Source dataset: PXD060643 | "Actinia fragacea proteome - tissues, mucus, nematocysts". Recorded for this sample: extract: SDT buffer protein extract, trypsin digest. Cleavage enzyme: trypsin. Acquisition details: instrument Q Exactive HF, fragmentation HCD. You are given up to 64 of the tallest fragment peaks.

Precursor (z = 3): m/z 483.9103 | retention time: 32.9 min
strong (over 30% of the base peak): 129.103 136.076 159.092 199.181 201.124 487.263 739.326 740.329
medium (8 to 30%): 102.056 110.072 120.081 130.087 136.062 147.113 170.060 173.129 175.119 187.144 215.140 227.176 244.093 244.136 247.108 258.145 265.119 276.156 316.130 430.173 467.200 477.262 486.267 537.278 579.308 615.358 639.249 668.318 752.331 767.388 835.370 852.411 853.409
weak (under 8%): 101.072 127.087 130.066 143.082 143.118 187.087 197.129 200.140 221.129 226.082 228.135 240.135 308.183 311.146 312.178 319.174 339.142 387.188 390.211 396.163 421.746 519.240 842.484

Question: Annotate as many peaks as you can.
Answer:
y1+ +R	175.119
y3+ +SG	319.174
y4+ +A	390.211
y5+ +P	487.263
y5++	244.136
y6+ +K	615.358
y6++	308.183
y8+ +NL	842.484
y8++	421.746
y9++ +E	486.267
y10++ +W	579.308
b6+	835.370
y9-H2O++	477.262
a1+	102.056
a2+	265.119
int(WEN)	430.173
immonium Y	136.076
immonium W	159.092

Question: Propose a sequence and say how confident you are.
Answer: EYWENLKPASGR - secure